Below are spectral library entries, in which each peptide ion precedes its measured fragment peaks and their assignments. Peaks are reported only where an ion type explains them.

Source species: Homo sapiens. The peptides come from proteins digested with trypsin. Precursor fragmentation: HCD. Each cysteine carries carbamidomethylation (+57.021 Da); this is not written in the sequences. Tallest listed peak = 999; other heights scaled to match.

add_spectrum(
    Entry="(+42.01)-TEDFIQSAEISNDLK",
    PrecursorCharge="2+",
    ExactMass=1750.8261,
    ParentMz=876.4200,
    peaks=[(120.081,104,"imm. F"),(129.103,34,"y1-H2O"),(147.113,60,"y1"),(235.108,56,"DF-CO internal"),(255.098,444,"b2-H2O"),(260.197,99,"y2"),(263.102,104,"DF internal"),(317.109,57,"SND internal"),(370.125,999,"b3-H2O"),(375.225,72,"y3"),(388.136,156,"b3"),(489.267,86,"y4"),(517.193,590,"b4-H2O"),(535.202,80,"b4"),(576.300,365,"y5"),(630.276,191,"b5-H2O"),(689.379,133,"y6"),(818.424,248,"y7"),(845.370,70,"b7-H2O"),(889.463,230,"y8"),(976.494,570,"y9"),(1086.552,103,"y10-H2O"),(1087.530,391,"y10-NH3"),(1104.553,515,"y10"),(1217.640,259,"y11"),(1479.725,64,"y13")]
)
Match probability: 0.99

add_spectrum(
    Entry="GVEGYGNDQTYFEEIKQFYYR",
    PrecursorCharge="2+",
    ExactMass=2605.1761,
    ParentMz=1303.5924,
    peaks=[(129.103,402,"a2"),(136.076,336,"imm. Y"),(157.098,199,"b2"),(175.120,491,"y1"),(338.183,377,"y2"),(501.247,577,"y3"),(648.316,815,"y4"),(776.376,999,"y5"),(904.469,928,"y6"),(1017.554,450,"y7"),(1050.995,260,"y16 2+"),(1132.527,241,"y17 2+"),(1146.599,487,"y8"),(1161.036,237,"y18 2+"),(1225.562,209,"y19 2+"),(1275.642,646,"y9"),(1295.093,360,"prec-NH3 2+"),(1422.709,939,"y10"),(1585.773,519,"y11"),(1686.822,418,"y12"),(1814.896,204,"y13"),(1929.915,169,"y14"),(2100.994,186,"y16")]
)
Match probability: 0.99